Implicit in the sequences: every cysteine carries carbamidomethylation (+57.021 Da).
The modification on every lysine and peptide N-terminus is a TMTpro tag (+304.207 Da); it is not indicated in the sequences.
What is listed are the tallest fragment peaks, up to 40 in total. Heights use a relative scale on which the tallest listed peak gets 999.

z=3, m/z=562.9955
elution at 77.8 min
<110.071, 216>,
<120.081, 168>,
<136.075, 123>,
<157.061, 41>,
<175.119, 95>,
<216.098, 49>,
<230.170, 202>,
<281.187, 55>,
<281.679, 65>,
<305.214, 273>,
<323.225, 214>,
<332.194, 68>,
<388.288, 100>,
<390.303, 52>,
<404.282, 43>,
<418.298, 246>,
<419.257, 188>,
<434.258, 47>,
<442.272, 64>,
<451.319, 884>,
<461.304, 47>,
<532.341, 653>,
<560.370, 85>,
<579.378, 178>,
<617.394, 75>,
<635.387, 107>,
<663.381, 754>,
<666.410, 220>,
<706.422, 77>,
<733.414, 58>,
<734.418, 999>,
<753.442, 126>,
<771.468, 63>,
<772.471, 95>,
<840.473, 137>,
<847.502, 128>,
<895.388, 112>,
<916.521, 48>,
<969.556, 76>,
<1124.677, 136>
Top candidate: LNMALSSSQK
Certainty: 99%
Other candidates: none
Modified residues: only the fixed ones | Intensity explained: 68% | Bonds covered: 9 of 9 | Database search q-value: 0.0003 | From protein: Golgb1 protein (Golgb1, B2RWW2) | Residues: 2625-2634 | Protein's organism: Mus musculus | Precursor neutral mass: 1685.965 Da
Identified fragments:
b4 734.418
y1 451.319
b3 663.381
b2 532.341
tag ion 305.214
b1 418.298
y3 666.410
y2 579.378
y5 840.473
b5 847.502
y4 753.442
a3 635.387
a4 706.422
y2-NH3(2+) 281.679
a1 390.303
internal SQ 216.098
b6-H2O 916.521

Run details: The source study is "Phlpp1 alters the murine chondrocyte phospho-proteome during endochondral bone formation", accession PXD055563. Species: Mus musculus. Sample conditions: material: chondrocytes; extract: total protein (unenriched); fraction: 06. For digestion, trypsin was used. The instrument in this experiment was Orbitrap Fusion Lumos.